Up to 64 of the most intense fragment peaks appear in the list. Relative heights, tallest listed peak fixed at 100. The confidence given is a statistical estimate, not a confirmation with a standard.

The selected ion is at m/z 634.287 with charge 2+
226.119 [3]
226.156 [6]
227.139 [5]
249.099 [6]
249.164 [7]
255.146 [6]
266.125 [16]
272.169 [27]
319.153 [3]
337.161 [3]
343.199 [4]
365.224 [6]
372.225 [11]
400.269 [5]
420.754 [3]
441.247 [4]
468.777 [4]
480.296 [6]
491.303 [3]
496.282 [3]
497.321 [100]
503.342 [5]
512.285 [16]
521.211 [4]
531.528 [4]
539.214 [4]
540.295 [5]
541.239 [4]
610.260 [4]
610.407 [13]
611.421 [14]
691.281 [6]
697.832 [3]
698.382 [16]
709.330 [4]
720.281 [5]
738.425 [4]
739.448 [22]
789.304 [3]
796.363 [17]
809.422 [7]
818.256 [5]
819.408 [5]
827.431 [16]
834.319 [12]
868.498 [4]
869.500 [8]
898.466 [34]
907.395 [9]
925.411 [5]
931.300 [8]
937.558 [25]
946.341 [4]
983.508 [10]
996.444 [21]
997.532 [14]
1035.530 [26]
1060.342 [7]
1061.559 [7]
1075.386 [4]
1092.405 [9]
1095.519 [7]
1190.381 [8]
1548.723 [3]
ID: no confident match
Observed mass: 1266.559 Da

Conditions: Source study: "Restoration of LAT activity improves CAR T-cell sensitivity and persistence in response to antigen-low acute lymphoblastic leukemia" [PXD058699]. Organism: Homo sapiens. The sample was digested using trypsin. Spectra were acquired on Q Exactive HF-X. Where isotope peaks gave a fragment's charge, it was converted to its singly charged m/z.